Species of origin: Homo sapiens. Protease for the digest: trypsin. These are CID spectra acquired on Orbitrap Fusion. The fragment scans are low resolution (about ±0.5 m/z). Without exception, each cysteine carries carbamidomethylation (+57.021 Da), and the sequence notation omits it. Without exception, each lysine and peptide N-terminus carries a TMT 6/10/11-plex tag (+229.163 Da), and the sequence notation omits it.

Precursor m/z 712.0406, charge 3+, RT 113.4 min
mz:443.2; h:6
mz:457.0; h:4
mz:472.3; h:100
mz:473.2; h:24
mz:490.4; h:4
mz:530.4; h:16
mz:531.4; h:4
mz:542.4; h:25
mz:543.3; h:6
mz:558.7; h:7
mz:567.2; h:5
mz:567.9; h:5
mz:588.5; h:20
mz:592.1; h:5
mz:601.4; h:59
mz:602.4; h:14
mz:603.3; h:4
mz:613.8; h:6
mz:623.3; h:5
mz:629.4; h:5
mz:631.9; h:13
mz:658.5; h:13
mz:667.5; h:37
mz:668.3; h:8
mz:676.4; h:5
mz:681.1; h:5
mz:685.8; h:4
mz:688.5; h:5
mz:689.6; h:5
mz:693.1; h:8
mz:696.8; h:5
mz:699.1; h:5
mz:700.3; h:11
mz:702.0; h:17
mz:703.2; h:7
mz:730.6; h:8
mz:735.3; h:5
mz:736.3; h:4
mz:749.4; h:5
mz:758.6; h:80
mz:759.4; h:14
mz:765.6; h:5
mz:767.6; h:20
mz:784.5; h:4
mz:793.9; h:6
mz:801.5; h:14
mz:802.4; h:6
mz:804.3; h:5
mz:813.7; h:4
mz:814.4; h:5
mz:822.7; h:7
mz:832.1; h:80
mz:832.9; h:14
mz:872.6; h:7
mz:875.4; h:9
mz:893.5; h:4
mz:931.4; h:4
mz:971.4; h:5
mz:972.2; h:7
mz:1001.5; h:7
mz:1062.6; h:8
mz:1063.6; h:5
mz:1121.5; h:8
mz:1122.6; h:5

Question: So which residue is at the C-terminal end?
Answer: Residue: arginine (R).

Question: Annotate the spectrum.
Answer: y4 472.3, b14-H2O 2+ 758.6, b15 2+ 832.1, y5 601.4, b12 2+ 667.5, b3 542.4, y4 13C 473.2, b14 2+ 767.6, b13-H2O 2+ 702.0, y7 801.5, b11 2+ 631.9, b12-H2O 2+ 658.5, b5 730.6, b9 1062.6, y8 872.6, y9 1001.5, b3 13C 543.3, y7 13C 802.4, b9 13C 1063.6, b4 629.4, y7-NH3 784.5

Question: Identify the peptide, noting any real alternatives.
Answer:
* NVVSTGSGMAEASLEPSIR: 0.99

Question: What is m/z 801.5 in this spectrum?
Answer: You are looking at y7 at m/z 801.5, which corresponds to the last 7 residues (SLEPSIR), charge 1+.

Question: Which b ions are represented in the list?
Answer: b3, b4, b5, b9, b11, b12, b14 and b15.

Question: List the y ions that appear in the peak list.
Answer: y4, y5, y7, y8 and y9.

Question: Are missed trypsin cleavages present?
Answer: The peptide contains none.